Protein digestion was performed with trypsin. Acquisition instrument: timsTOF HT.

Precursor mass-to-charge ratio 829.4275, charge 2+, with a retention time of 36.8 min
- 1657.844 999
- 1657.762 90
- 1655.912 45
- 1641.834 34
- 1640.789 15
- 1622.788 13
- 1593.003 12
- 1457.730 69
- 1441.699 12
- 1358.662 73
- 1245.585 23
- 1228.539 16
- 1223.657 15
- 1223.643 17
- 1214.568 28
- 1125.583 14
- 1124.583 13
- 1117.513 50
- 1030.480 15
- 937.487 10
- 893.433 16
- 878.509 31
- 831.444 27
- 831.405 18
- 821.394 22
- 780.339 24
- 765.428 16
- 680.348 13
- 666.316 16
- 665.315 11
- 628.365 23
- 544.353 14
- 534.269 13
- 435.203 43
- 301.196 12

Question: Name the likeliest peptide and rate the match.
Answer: SIVLQSHLDMVC(cam)QK
Match probability: 0.99

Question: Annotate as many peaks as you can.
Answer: y3 (435.203), y4 (534.269), b6 (628.365), y5 (665.315), b7 (765.428), y6 (780.339), b8 (878.509), y7 (893.433), y8 (1030.480), y9 (1117.513), b10 (1124.583), b10 iso1 (1125.583), b11 (1223.643), y10-NH3 (1228.539), y10 (1245.585), y11 (1358.662), y12 (1457.730), prec (1657.844)

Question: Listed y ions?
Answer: y3, y4, y5, y6, y7, y8, y9, y10, y11 and y12.

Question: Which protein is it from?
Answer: Cytosol non-specific dipeptidase (D1631_15275, A0A3M7TI20), residues 69 to 82; the same sequence is also encoded elsewhere (other genes: 1).